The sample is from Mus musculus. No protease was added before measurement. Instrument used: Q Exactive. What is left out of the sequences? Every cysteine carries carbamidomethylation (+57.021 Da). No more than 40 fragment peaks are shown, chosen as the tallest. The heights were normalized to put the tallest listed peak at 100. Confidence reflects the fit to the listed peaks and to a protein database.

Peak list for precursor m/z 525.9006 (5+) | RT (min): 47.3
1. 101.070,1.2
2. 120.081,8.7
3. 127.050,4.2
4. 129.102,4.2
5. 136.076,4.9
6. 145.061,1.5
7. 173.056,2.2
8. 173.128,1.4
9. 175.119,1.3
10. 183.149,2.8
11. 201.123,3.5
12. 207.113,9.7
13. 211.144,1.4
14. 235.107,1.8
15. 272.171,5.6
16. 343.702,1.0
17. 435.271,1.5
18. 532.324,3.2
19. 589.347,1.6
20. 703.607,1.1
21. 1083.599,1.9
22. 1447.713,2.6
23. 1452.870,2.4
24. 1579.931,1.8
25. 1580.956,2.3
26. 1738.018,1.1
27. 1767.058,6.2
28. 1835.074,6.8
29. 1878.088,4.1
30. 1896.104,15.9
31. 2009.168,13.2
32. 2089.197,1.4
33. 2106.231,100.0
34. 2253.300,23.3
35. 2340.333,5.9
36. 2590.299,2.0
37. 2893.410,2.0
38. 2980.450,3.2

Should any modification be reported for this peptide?
No.

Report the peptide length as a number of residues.
23 residues in total.

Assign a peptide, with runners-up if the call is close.
#1 GDLSFPLESVKKLKGLREVQEPR | 99%

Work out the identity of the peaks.
Imm-Q at 101.070; Imm-F at 120.081; a_2 at 145.061; b_2 at 173.056; int LS-28 at 173.128; y_1 at 175.119; int PL-28 at 183.149; int LS at 201.123; int SF-28 at 207.113; int PL at 211.144; int SF at 235.107; y_2 at 272.171; y_9 at 1083.599; y_12 at 1452.870; y_13 at 1580.956; y_15 at 1767.058; y_16-18 at 1878.088; y_16 at 1896.104; y_17 at 2009.168; y_18-17 at 2089.197; y_18 at 2106.231; y_19 at 2253.300; y_20 at 2340.333

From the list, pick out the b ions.
b2.

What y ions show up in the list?
y1, y2, y9, y12, y13, y15, y16, y17, y18, y19 and y20.